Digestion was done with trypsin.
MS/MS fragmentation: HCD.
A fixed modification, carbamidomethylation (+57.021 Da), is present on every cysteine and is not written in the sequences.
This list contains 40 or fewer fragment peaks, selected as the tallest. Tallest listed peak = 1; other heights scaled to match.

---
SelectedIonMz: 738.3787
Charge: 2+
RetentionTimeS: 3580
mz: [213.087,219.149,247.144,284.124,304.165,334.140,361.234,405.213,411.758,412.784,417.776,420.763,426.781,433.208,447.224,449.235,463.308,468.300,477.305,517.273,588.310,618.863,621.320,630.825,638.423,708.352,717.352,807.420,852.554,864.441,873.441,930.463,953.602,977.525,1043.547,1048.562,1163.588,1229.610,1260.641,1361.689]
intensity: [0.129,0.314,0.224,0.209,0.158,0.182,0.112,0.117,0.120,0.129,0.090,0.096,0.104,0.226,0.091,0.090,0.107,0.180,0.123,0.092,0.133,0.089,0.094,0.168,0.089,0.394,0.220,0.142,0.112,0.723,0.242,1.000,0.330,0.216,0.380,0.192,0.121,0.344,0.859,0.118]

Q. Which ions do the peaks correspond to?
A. 517.273 -> y_5, 588.310 -> y_6, 717.352 -> y_7, 873.441 -> y_9, 930.463 -> y_10, 1043.547 -> y_11, 1229.610 -> y_13, 247.144 -> b_2, 304.165 -> b_3, 433.208 -> b_4, 219.149 -> a_2, 405.213 -> a_4, 334.140 -> internal-FGE, 447.224 -> internal-FGEI

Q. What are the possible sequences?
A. VFGEIGGVEANAQGK
Confidence: confident

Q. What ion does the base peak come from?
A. The peak at m/z 930.463 belongs to y_10, i.e. the last 10 residues (GGVEANAQGK), charge 1+.

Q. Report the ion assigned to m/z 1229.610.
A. That's y_13 at m/z 1229.610, in other words the last 13 residues (GEIGGVEANAQGK), charge 1+.

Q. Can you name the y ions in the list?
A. y5, y6, y7, y9, y10, y11 and y13.

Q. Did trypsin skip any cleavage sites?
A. It has none.